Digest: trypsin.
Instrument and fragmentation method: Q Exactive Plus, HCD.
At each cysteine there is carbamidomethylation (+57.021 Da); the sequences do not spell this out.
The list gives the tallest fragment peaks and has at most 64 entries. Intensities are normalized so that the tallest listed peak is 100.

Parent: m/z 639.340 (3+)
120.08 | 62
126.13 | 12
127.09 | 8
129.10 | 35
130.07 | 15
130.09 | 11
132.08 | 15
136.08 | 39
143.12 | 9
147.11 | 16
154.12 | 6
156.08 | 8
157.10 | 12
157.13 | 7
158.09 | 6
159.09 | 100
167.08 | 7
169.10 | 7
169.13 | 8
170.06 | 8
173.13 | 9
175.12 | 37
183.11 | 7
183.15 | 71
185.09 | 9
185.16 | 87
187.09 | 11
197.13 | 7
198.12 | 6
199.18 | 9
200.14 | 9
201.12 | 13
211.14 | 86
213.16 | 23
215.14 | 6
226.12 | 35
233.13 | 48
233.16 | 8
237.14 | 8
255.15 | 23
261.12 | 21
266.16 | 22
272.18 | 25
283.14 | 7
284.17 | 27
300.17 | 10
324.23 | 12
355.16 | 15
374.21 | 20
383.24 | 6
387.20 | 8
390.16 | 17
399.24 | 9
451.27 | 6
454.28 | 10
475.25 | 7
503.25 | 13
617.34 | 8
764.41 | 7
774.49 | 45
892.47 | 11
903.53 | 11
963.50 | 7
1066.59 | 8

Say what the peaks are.
147.11 y1 +K
284.17 y2 +H
383.24 y3 +V
454.28 y4 +A
617.34 y5 +Y
764.41 y6 +F
892.47 y8 +GA
963.50 y9 +A
213.16 b2 +LV
399.24 b3 +W
129.10 y1-18
130.09 y1-17
266.16 y2-18
185.16 a2
355.16 internal-PQE
387.20 internal-WLS
120.08 immonium F
136.08 immonium Y
159.09 immonium W

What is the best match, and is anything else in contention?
{"LVWLSPQEAGAFYAVHK": "almost certain, 99%"}